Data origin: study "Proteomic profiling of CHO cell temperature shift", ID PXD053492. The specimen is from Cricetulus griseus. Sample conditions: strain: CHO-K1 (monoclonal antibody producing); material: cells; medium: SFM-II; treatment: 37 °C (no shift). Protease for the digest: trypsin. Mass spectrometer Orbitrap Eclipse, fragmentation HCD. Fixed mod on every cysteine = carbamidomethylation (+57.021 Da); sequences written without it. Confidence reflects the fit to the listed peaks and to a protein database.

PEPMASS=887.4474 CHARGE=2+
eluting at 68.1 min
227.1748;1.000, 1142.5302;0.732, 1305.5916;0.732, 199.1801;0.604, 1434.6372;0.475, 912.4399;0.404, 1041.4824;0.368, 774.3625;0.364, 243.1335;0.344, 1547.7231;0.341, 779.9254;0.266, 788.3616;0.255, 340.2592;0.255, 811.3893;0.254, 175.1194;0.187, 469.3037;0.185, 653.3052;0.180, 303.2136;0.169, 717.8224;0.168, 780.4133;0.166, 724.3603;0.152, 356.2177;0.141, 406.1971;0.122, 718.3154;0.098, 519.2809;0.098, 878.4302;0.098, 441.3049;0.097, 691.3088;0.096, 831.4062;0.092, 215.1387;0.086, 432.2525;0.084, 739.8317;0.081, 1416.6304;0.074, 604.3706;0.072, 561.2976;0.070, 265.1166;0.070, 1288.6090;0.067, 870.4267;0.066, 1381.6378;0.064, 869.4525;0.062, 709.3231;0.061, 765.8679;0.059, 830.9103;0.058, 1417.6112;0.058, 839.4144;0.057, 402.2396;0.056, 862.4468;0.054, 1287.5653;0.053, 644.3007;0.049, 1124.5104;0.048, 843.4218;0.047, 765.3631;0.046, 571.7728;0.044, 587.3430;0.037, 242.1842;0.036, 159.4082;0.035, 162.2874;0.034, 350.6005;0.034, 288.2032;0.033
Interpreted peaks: y_1 = 175.1194, y_2 = 303.2136, y_3 = 432.2525, y_4 = 561.2976, y_5 = 724.3603, y_6 = 811.3893, y_7 = 912.4399, y_8 = 1041.4824, y_9 = 1142.5302, y_9++ = 571.7728, y_10 = 1305.5916, y_10++ = 653.3052, y_11 = 1434.6372, y_11++ = 717.8224, y_12 = 1547.7231, y_12++ = 774.3625, y_13++ = 830.9103, b_2 = 227.1748, b_3 = 340.2592, b_4 = 469.3037, b_7 = 862.4468, y_9-H2O = 1124.5104, y_10-H2O++ = 644.3007, y_11-H2O = 1416.6304, y_11-NH3 = 1417.6112, y_12-H2O++ = 765.3631, a_2 = 199.1801, a_4 = 441.3049, int. LE-CO = 215.1387, int. LE = 243.1335, int. YT = 265.1166, int. LLE = 356.2177, int. LEY = 406.1971, int. LLEY = 519.2809, y_12-H2O++ isotope = 765.8679, y_13++ isotope = 831.4062
Assignment: LLLEYTETSYEEKR (prob. 0.99)
Modifications: none; Molecular formula: C79H124N18O28; Monoisotopic mass: 1772.8832 Da; Precursor error: -1.7 ppm; Bond coverage: 13 of 13; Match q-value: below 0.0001; Precursor neutral mass: 1772.880 Da; Residues whose order the peaks leave open: none